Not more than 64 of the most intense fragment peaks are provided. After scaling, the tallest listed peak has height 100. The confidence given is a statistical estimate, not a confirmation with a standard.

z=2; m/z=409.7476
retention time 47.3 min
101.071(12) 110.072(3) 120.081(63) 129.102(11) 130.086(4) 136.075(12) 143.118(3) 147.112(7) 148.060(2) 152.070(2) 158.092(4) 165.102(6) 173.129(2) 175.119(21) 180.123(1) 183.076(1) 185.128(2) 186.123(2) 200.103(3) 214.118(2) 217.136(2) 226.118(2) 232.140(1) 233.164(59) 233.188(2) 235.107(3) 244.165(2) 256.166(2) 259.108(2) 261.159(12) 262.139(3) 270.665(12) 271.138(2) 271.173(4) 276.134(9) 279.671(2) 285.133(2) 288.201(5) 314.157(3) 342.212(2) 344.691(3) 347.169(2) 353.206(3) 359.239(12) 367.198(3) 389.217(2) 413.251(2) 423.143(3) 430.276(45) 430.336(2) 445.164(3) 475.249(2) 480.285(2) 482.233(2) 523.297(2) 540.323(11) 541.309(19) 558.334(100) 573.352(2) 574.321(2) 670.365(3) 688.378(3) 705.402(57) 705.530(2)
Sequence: IFQAALR
Est. probability: 99%
Runners-up: none in contention
Modified residues: none; Elemental formula: C38H63N11O9; Mass error: -0.5 ppm; Bonds covered: 6 of 6; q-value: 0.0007; Precursor neutral mass: 817.481 Da; Order not shown by the fragments: none
Peak identities: 101.071 immonium Q; 120.081 immonium F; 158.092 y1-NH3; 175.119 y1; 185.128 internal AL; 200.103 internal QA; 233.164 a2; 256.166 internal AAL; 261.159 b2; 271.138 internal QAA; 271.173 y2-NH3; 276.134 internal FQ; 279.671 y5^2+; 288.201 y2; 342.212 y3-NH3; 344.691 y6-NH3^2+; 347.169 internal FQA; 353.206 y6^2+; 359.239 y3; 389.217 b3; 413.251 y4-NH3; 430.276 y4; 541.309 y5-NH3; 558.334 y5; 688.378 y6-NH3; 705.402 y6

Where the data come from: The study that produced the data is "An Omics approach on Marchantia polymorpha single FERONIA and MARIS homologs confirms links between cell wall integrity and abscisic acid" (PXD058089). The sample analysed here came from Marchantia polymorpha. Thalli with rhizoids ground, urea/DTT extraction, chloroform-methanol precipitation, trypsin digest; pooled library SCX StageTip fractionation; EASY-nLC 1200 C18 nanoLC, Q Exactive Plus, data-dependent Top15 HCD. Recorded for this sample: run type: fraction series; material: thallus with rhizoids; pooled conditions: Tak-1, Tak-2, Mpfer-1, Mpmri-1; extract: strong cation exchange fractionation; fraction: SCX fraction 8. Digested with trypsin. Spectra were recorded on Q Exactive Plus using HCD fragmentation.